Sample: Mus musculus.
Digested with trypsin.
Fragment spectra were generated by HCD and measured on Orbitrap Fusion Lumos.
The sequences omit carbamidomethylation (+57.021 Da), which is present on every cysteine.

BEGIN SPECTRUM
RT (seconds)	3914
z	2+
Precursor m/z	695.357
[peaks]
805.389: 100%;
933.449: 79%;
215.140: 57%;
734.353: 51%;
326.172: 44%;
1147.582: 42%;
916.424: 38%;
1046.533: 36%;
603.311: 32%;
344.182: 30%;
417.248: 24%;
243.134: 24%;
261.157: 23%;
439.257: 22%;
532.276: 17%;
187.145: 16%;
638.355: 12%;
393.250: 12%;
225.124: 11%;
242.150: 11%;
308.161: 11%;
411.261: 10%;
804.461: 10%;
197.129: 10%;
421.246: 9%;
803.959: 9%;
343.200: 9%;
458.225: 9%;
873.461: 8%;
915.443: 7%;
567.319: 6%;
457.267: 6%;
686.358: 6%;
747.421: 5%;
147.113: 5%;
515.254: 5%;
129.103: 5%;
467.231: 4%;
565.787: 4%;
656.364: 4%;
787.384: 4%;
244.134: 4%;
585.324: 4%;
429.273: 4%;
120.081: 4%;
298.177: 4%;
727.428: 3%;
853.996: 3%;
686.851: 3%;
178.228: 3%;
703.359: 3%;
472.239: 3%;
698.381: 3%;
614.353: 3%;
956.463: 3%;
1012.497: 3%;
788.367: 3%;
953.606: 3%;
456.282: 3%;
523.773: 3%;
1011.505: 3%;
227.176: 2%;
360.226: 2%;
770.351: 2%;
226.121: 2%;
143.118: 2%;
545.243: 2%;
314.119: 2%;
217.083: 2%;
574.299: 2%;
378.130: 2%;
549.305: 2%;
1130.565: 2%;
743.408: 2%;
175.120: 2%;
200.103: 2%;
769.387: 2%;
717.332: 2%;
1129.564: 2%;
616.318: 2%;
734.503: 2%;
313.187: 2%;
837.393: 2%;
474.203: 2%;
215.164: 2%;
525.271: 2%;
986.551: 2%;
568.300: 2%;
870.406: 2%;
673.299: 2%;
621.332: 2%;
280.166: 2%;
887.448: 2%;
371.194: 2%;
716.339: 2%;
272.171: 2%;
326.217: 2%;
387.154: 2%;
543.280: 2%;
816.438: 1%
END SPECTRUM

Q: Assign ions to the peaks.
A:
* 129.103 = y1-H2O
* 147.113 = y1
* 200.103 = internal-QA
* 215.140 = a2
* 225.124 = b2-H2O
* 242.150 = internal-LQ
* 243.134 = b2
* 261.157 = y2
* 313.187 = internal-LQA
* 326.172 = b3-H2O
* 343.200 = y3-NH3
* 344.182 = b3
* 360.226 = y3
* 417.248 = y4
* 429.273 = a4
* 439.257 = b4-H2O
* 456.282 = internal-LTLQ
* 457.267 = b4
* 458.225 = y9-H2O++
* 467.231 = y9++
* 523.773 = y10++
* 532.276 = y5
* 565.787 = y11-NH3++
* 567.319 = b5-H2O
* 568.300 = b5-NH3
* 574.299 = y11++
* 585.324 = b5
* 603.311 = y6
* 638.355 = b6-H2O
* 656.364 = b6
* 686.358 = precursor-H2O++
* 686.851 = precursor-NH3++
* 716.339 = y7-H2O
* 717.332 = y7-NH3
* 734.353 = y7
* 769.387 = b7-H2O
* 787.384 = y8-H2O
* 788.367 = y8-NH3
* 805.389 = y8
* 915.443 = y9-H2O
* 916.424 = y9-NH3
* 933.449 = y9
* 1046.533 = y10
* 1129.564 = b11
* 1130.565 = y11-NH3
* 1147.582 = y11

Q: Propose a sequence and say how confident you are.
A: ELTLQAMADGVNK
Conf.: 99%